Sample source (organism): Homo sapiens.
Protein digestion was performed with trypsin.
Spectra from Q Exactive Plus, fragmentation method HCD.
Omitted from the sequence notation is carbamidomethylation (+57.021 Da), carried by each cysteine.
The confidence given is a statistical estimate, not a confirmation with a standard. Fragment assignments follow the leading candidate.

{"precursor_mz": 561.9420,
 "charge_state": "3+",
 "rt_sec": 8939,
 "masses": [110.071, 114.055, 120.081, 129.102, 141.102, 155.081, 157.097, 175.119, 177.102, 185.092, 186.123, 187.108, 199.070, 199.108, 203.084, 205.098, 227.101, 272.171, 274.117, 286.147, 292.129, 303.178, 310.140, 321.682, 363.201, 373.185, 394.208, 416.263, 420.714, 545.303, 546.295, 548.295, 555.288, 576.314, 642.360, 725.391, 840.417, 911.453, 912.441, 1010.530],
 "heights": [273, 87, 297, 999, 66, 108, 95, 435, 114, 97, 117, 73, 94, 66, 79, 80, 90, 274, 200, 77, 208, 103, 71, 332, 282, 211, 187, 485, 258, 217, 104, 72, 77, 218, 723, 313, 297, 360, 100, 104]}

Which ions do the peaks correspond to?
642.360 y5 | 416.263 y3 | 175.119 y1 | 911.453 y8-H3PO4 | 321.682 y5^2 | 725.391 y6-H3PO4 | 120.081 immonium F | 840.417 y7-H3PO4 | 363.201 y6-H3PO4^2 | 420.714 y7-H3PO4^2 | 576.314 b6 | 545.303 y4 | 373.185 b4-NH3 | 292.129 internal GFS | 274.117 internal GFS-H2O | 186.123 b2 | 177.102 internal GF-CO | 1010.530 y9-H3PO4 | 303.178 y2 | 227.101 internal PE | 205.098 internal GF | 286.147 y2-NH3 | 187.108 internal SV | 199.108 internal PE-CO

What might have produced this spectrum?
GKGFSVVADT[Phospho]PELQR 98%

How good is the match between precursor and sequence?
A theoretical m/z of 561.9416 puts the error at +0.8 ppm.

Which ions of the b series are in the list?
b2 and b6.